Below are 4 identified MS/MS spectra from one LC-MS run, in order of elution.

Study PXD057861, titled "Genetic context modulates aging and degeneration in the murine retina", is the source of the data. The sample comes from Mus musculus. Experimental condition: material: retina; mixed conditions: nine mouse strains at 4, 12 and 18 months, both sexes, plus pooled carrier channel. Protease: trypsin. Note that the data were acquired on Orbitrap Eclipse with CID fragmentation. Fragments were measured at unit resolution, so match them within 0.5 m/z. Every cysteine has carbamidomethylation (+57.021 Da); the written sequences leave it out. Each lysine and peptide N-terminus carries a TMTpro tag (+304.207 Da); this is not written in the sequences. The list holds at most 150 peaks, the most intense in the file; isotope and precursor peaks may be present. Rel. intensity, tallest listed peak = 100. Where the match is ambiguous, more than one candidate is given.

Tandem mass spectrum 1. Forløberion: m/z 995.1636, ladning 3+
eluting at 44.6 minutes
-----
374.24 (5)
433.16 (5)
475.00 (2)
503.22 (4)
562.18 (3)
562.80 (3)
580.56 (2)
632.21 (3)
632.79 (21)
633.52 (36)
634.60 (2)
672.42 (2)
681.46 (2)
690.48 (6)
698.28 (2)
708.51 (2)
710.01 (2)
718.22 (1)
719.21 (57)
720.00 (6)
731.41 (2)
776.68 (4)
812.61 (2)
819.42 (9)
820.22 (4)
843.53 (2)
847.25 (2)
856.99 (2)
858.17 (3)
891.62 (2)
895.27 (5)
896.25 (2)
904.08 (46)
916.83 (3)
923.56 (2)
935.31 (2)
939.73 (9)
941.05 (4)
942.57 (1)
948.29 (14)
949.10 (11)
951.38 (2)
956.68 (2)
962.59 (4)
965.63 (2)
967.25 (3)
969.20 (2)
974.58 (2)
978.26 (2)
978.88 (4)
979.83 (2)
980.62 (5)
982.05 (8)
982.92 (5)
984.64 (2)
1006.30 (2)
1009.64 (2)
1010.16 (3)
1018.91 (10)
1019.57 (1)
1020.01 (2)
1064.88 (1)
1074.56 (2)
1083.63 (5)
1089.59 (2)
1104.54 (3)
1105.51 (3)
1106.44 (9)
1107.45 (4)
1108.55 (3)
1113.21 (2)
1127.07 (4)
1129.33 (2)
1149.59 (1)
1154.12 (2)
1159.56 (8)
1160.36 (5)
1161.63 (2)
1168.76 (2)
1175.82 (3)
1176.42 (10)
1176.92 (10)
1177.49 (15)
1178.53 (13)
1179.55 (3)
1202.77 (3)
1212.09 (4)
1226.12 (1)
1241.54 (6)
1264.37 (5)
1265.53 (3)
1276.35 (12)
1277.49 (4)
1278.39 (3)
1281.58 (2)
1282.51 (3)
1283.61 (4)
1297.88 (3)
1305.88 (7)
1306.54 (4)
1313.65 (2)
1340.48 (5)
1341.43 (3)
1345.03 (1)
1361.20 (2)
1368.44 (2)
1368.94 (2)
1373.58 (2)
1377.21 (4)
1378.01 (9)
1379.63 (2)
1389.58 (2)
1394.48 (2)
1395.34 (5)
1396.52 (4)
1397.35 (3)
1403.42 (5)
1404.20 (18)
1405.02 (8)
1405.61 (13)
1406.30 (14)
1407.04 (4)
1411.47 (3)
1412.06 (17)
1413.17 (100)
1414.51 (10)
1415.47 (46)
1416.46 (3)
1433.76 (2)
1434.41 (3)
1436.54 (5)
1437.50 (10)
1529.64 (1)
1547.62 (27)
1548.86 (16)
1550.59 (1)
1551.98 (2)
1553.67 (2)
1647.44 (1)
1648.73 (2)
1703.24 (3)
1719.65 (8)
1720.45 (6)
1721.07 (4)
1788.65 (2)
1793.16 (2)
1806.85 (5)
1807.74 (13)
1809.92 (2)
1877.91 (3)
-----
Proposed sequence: QEAGEEGTAPSAN[+0.9840]GDTKVEEAQR - almost certain, 98%
Modified residues: deamidation on N13
Annotated peaks:
374.24 y3
503.22 y4
632.21 y5
731.41 y6
632.79 y8^2+
719.21 y10^2+
1806.85 y14
904.08 y14^2+
1877.91 y15
939.73 y15^2+
1018.91 y17^2+
1276.35 y22^2+
433.16 b1
562.18 b2
633.52 b3
819.42 b5
948.29 b6
1106.44 b8
1177.49 b9
1547.62 b13
1719.65 b15
1127.07 b17^2+
1176.92 b18^2+
1405.61 b22^2+
1159.56 b9-H2O
1414.51 b12-H2O
634.60 b3 M+1
949.10 b6 M+1
1107.45 b8 M+1
1160.36 b9-H2O M+1
1178.53 b9 M+1

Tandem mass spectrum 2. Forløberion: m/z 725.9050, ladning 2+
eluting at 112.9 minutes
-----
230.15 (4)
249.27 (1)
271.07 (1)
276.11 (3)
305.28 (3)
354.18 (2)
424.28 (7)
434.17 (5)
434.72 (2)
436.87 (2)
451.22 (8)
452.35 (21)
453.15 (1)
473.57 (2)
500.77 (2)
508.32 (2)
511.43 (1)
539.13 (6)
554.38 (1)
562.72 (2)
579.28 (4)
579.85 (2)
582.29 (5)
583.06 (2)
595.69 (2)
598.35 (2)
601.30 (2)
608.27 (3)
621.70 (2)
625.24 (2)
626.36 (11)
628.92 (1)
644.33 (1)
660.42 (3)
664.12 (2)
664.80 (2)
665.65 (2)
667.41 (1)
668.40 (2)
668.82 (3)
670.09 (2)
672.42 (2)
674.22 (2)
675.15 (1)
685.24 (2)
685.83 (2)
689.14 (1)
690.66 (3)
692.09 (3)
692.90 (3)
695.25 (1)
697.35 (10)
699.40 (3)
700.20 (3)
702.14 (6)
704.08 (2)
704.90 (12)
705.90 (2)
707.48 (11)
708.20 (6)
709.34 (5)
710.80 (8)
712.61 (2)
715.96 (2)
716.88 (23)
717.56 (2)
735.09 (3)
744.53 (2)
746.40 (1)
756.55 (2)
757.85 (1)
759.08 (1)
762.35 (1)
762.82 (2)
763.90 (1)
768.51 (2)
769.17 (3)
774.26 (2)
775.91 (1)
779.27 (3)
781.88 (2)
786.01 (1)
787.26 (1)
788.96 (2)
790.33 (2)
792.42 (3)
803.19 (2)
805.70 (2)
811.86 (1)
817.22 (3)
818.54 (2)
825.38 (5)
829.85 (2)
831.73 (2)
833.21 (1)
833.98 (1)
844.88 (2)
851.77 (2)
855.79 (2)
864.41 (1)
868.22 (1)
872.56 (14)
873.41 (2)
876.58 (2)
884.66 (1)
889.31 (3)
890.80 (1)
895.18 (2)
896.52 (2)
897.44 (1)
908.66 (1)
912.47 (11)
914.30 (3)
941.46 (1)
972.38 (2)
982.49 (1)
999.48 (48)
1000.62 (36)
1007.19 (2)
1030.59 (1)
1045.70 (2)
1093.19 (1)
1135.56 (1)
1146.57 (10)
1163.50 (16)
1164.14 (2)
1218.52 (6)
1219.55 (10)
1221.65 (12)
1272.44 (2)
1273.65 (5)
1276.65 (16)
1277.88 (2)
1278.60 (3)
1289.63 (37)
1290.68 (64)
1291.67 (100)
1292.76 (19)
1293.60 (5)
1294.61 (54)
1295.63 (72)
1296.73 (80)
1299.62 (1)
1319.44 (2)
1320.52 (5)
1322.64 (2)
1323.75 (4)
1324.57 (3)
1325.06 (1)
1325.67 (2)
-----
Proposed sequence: FSSVFQYLR - almost certain, 99%
Modified residues: only the fixed ones
Annotated peaks:
451.22 y3
579.28 y4
825.38 y6
912.47 y7
999.48 y8
452.35 b1
626.36 b3
872.56 b5
1163.50 b7
1276.65 b8
434.17 y3-NH3
608.27 b3-H2O
707.48 b4-H2O
1146.57 b7-NH3
424.28 a1
697.35 a4
716.88 p-H2O^2+
873.41 b5 M+1

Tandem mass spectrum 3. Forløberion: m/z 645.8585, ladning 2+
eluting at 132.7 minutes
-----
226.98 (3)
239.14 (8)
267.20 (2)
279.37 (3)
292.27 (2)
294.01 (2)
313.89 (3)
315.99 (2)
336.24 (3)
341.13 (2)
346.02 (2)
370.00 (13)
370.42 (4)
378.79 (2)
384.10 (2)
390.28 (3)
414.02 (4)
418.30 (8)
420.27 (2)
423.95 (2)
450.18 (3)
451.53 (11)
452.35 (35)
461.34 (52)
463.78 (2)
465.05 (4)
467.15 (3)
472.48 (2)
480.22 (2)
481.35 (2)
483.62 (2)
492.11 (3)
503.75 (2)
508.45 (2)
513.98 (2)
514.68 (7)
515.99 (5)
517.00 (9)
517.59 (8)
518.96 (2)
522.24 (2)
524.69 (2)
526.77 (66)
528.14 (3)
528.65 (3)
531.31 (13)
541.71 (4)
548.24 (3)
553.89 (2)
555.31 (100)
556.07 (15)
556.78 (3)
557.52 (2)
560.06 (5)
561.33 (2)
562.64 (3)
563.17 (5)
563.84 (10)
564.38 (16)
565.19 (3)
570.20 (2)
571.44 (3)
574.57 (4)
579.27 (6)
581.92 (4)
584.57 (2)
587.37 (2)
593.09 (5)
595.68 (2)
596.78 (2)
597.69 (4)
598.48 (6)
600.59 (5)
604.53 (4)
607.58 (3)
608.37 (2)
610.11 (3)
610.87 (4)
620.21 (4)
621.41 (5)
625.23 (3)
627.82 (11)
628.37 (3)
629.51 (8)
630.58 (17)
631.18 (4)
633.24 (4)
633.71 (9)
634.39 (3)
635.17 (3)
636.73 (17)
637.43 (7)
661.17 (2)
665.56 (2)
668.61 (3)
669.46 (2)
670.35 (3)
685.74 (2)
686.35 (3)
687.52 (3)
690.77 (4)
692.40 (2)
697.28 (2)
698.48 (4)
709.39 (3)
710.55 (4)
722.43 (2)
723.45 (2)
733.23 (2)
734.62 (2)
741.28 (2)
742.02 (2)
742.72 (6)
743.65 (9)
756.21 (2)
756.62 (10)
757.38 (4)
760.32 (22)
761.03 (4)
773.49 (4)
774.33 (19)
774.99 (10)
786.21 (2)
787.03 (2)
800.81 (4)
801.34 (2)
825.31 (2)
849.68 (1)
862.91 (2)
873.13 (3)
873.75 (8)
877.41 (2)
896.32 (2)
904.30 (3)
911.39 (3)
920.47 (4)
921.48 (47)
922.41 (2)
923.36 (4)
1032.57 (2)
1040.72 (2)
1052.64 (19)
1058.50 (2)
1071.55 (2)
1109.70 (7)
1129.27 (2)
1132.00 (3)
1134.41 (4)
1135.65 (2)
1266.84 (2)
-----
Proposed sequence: IIVGSFMGY - almost certain, 99%
Modified residues: only the fixed ones
Annotated peaks:
239.14 y2
370.00 y3
517.00 y4
760.32 y7
418.30 b1
531.31 b2
630.58 b3
687.52 b4
774.33 b5
921.48 b6
1052.64 b7
1109.70 b8
756.62 b5-H2O
390.28 a1
636.73 p-H2O^2+
922.41 b6 M+1

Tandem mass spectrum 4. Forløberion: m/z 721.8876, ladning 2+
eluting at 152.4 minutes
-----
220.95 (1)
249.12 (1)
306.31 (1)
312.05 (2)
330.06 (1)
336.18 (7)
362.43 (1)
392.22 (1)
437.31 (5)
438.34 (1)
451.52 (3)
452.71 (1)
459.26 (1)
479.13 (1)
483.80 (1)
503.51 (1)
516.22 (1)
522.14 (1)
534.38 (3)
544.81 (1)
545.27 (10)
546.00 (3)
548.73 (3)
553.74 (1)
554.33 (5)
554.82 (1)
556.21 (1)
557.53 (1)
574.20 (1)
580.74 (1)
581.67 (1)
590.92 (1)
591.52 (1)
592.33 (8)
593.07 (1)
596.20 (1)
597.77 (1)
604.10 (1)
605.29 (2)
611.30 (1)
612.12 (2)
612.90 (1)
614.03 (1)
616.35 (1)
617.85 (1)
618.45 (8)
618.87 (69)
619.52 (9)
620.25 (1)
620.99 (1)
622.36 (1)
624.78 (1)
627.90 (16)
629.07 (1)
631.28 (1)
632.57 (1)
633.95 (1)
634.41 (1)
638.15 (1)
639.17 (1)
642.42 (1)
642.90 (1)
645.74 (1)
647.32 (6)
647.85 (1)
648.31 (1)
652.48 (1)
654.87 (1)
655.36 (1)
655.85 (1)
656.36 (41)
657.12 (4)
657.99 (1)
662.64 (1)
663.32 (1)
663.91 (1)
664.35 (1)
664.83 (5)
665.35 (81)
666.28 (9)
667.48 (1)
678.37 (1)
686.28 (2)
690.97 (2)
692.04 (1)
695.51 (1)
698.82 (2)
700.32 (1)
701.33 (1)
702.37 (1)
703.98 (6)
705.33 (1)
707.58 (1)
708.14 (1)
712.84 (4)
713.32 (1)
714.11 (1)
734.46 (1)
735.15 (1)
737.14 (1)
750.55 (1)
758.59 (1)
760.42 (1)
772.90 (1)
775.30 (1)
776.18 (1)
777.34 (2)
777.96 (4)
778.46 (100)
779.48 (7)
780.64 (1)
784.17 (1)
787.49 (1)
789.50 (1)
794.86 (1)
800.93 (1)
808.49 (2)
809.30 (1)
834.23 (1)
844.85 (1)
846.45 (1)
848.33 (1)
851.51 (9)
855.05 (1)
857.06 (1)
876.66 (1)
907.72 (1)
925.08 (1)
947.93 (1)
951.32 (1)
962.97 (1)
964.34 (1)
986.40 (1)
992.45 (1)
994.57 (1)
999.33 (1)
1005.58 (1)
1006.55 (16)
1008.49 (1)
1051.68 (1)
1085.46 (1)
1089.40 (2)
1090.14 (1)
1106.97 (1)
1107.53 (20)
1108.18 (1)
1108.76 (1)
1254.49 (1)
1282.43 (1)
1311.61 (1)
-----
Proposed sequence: SSLWPMTFGL - almost certain, 99%
Modified residues: only the fixed ones
Annotated peaks:
336.18 y3
437.31 y4
665.35 y6
851.51 y7
592.33 b3
778.46 b4
1006.55 b6
1107.53 b7
647.32 y6-H2O
712.84 p-H2O^2+
438.34 y4 M+1
666.28 y6 M+1
779.48 b4 M+1